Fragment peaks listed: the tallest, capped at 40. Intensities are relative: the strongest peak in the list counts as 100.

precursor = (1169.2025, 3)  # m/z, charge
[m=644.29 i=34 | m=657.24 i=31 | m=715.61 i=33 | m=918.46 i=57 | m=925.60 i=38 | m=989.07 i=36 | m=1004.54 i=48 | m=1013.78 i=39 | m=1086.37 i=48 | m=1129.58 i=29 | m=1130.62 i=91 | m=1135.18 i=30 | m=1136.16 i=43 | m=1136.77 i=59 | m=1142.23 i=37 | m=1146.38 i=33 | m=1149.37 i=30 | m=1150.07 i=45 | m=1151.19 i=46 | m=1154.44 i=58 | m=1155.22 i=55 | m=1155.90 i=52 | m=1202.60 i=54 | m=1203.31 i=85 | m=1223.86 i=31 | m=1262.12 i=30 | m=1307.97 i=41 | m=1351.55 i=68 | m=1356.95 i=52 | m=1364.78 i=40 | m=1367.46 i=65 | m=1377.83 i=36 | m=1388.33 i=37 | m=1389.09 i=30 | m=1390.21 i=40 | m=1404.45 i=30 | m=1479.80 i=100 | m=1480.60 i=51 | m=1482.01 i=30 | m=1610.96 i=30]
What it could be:
1. (+229.16)-SGAWFFGS(+79.97)GPQQPSQDGTLSDTATGAGSEVPR at M+1 [75%]
Observed mass: 3504.586 Da (M+1 peak)
Fragment annotation:
644.29  y6
715.61  y7
1150.07  y23^2
1262.12  y25^2
1149.37  b8
1129.58  b19^2
1367.46  b24^2
1482.01  y29-H3PO4^2
1136.16  parent-H3PO4^3

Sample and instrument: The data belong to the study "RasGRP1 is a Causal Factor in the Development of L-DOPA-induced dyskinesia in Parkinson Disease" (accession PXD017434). Sample species: Mus musculus. Sample conditions: material: striatum; treatment: L-DOPA; extract: phosphopeptide enrichment (Fe-NTA). The peptides come from proteins digested with trypsin. Data were collected with CID fragmentation on Orbitrap Fusion. Fragment masses are of low resolution, good to about 0.5 m/z.